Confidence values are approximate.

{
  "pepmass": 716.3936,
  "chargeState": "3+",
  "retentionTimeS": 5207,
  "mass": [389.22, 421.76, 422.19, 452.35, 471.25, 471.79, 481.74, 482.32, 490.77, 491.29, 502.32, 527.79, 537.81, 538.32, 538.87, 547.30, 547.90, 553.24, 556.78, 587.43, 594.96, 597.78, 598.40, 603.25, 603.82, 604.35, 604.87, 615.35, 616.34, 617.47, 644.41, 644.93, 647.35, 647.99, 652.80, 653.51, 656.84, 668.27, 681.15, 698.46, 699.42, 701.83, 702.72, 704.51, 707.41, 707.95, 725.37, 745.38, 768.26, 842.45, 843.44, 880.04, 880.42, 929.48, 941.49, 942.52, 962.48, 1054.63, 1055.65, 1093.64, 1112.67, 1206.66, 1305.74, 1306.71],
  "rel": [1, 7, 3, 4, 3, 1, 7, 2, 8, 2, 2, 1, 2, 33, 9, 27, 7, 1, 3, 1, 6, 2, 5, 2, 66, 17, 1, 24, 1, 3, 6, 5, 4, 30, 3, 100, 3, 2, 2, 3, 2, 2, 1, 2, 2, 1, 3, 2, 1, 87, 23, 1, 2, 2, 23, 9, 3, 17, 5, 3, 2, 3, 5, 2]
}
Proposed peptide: (+304.21)-AEYGPGTLLVPDQLVDR
Chance of being right: 99%
Close rivals: n/a
Modifications: a TMTpro tag on the N-terminus | Monoisotopic mass: 2146.1595 Da | Precursor mass error: -0.2 ppm | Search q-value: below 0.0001 | From protein: Purine nucleoside phosphorylase (KY5_3389, A0A291QA84) | Protein's organism: Streptomyces formicae | Precursor neutral mass: 2146.159 Da | Order taken from the database: A1-G4, P5-T7, P11-R17
Interpreted peaks:
ion	m/z
y7	842.45
y7^2	421.76
y8	941.49
y8^2	471.25
y9	1054.63
b4	725.37
b7^2	490.77
b8	1093.64
b8^2	547.30
b9	1206.66
b9^2	603.82
b10	1305.74
b10^2	653.51
b7-H2O	962.48
b8-H2O^2	538.32
b9-H2O^2	594.96
b10-H2O^2	644.41
y7 iso1	843.44
y8 iso1	942.52
y9 iso1	1055.65
b10 iso1	1306.71

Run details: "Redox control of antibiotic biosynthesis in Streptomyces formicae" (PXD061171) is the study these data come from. Material from Streptomyces formicae was analysed. Conditions of this sample: material: whole-cell biomass; medium: SFM agar; time: 5 days growth. The proteins had been digested by trypsin. Acquired on Orbitrap Eclipse with CID. Fragments were measured at unit resolution, so match them within 0.5 m/z.